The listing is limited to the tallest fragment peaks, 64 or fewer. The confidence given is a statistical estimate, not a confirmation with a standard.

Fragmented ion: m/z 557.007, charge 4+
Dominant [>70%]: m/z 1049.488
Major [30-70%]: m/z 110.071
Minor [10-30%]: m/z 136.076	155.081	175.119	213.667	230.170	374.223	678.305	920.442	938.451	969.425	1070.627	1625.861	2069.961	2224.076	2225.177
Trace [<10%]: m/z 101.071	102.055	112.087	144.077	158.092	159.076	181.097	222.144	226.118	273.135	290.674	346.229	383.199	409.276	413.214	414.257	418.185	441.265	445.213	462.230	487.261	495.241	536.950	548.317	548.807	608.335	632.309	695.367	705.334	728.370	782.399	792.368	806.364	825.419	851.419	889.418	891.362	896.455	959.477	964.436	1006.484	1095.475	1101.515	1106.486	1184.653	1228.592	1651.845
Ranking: {"(tmt)-GSPHSSSSYHYQSEGTER": "99%"}
Monoisotopic mass: 2223.9984 Da; Share of listed intensity explained: 37%; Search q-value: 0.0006; Taxon: Homo sapiens; Observed mass: 2223.999 Da
Assigned peaks:
- 175.119: y1
- 462.230: y4
- 678.305: y6
- 806.364: y7
- 969.425: y8
- 1106.486: y9
- 374.223: b2
- 608.335: b4
- 695.367: b5
- 782.399: b6
- 158.092: y1-NH3
- 851.419: b7-H2O
- 938.451: b8-H2O
- 1101.515: b9-H2O
- 346.229: a2
- 101.071: immonium Q
- 102.055: immonium E
- 110.071: immonium H
- 112.087: immonium R-NH3
- 136.076: immonium Y
- 230.170: intact tag

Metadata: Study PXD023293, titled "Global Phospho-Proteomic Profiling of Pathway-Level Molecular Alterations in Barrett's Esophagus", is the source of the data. This one is from Homo sapiens. Conditions of this sample: material: esophageal biopsy; multiplexed: Barrett's esophagus, paired adjacent normal and non-Barrett's control biopsies. Proteolytic enzyme: trypsin. Run on Q Exactive HF-X. These are deconvoluted peaks, so an ion of higher charge, the precursor included, can appear at its 1+ m/z.